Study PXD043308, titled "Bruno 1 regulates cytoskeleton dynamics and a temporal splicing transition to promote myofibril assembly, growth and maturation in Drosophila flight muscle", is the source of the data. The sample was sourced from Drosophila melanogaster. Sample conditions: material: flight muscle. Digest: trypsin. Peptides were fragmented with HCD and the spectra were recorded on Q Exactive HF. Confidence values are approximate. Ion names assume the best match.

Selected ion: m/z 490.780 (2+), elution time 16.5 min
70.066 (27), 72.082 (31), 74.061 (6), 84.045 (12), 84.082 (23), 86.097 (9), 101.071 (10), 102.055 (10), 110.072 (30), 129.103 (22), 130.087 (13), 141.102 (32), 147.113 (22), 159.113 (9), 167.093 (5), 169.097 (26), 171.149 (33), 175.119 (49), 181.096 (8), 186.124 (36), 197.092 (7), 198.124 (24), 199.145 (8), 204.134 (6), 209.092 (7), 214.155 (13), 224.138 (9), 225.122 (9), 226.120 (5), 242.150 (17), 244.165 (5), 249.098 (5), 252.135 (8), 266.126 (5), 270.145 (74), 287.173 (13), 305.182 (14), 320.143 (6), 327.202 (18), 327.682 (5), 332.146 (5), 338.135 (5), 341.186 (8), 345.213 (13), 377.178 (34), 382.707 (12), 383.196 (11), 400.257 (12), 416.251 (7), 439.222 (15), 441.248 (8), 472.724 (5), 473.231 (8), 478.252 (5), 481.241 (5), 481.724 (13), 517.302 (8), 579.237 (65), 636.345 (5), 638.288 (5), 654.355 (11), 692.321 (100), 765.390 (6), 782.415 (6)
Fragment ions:
y1+: 147.11
y3+: 345.21
y4+: 416.25
y5+: 517.30
y6+: 654.36
y6++: 327.68
y7+: 782.42
y8++: 441.25
b2+: 199.15
b3+: 327.20
b6+: 636.35
y1-H2O+: 129.10
y1-NH3+: 130.09
y7-NH3+: 765.39
y7-H2O++: 382.71
y7-NH3++: 383.20
a2+: 171.15
internal-TAP-H2O: 252.14
internal-TAP: 270.15
imm(P): 70.07
imm(V): 72.08
imm(T): 74.06
imm(Q-NH3): 84.05
imm(K-NH3): 84.08
imm(Q): 101.07
imm(H): 110.07
Best candidate: VVQHTAPTK [near certain, 99%]
PTMs: none
Molecular formula: C43H73N13O13
Explained intensity: 41%
Neutral mass: 979.545 Da
Residues the ladder does not order: P7-T8